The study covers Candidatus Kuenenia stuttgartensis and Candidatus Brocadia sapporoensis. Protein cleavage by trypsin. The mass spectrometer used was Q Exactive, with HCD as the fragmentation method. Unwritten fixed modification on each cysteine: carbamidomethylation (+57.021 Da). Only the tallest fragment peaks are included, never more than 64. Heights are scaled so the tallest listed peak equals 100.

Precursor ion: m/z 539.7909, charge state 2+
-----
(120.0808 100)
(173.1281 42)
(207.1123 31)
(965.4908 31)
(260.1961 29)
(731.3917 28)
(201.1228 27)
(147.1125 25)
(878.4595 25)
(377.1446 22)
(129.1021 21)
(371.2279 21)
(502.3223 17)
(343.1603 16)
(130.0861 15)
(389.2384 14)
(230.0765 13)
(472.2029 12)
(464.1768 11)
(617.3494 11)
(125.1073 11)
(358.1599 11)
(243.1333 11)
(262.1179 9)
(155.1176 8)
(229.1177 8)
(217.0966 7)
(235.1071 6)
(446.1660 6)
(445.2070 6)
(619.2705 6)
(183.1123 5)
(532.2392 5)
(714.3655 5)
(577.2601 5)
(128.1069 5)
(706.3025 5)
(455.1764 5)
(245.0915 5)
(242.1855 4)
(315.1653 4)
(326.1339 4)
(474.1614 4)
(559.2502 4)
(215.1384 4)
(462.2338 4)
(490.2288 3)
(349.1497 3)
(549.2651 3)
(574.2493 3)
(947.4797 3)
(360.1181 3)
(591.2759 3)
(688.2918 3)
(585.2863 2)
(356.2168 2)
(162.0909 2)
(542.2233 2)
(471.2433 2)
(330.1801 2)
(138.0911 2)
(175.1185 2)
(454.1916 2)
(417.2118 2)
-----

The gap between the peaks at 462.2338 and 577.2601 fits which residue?
Gap of 115.0263 observed, consistent with residue mass 115.0269 for aspartate (D).

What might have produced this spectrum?
LSFNDLELK (prob. 0.99)

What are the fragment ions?
ion	m/z
imm. F	120.0808
y(1)-18	129.1021
y(1)-17	130.0861
y(1)	147.1125
a(2)	173.1281
b(2)-18	183.1123
b(2)	201.1228
internal-SF-28	207.1123
internal-LE-28	215.1384
internal-SF-18	217.0966
internal-DL	229.1177
internal-ND	230.0765
internal-SF	235.1071
y(2)-18	242.1855
internal-LE	243.1333
y(2)	260.1961
internal-FN	262.1179
b(3)-18	330.1801
internal-NDL	343.1603
internal-SFN	349.1497
internal-LEL	356.2168
internal-DLE	358.1599
y(3)-18	371.2279
internal-FND	377.1446
y(3)	389.2384
b(4)-17	445.2070
b(4)	462.2338
internal-SFND	464.1768
internal-DLEL	471.2433
internal-NDLE	472.2029
internal-FNDL	490.2288
y(4)	502.3223
a(5)	549.2651
b(5)-18	559.2502
b(5)	577.2601
y(5)	617.3494
y(6)-17	714.3655
y(6)	731.3917
y(7)	878.4595
y(8)-18	947.4797
y(8)	965.4908

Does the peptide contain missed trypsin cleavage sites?
Missed cleavages: none.

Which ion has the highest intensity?
The peak at m/z 120.0808 is assigned to imm. F, which represents the immonium ion of phenylalanine.

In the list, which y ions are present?
y1, y2, y3, y4, y5, y6, y7 and y8.

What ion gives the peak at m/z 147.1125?
The peak at m/z 147.1125 comes from y(1), that is, the last residue (K), charge 1+.